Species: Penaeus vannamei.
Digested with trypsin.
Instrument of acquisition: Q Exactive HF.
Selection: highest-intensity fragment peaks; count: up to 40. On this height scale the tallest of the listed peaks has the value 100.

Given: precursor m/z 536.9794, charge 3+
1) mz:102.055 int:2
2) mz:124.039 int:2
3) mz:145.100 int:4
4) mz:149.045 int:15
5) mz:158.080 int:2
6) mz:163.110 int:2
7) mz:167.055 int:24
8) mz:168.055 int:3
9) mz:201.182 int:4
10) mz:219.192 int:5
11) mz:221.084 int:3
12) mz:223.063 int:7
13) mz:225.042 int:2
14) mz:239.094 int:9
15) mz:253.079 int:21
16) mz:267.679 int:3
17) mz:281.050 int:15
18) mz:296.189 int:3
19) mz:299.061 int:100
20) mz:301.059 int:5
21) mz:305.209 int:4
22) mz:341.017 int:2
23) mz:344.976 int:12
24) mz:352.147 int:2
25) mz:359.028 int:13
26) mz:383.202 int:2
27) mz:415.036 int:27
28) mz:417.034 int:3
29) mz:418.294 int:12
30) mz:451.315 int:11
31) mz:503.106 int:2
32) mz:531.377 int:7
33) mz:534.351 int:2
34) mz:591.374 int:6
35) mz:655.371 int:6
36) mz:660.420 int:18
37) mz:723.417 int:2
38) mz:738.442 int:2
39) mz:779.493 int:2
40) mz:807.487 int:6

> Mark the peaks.
451.315: y1 +K[iTRAQ8plex]
655.371: y3 +GM[Oxidation]
418.294: b1 +[iTRAQ8plex]-I
531.377: b2 +L
660.420: b3 +E
807.487: b4 +F
534.351: y2-CH4SO
591.374: y3-CH4SO
738.442: y4-CH4SO
779.493: a4
102.055: immonium E
305.209: cleaved tag

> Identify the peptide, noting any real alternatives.
[iTRAQ8plex]-ILEFFGM[Oxidation]K[iTRAQ8plex], 99%

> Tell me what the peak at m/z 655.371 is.
What appears at m/z 655.371 is y3, namely the last 3 residues (GMK), charge 1+.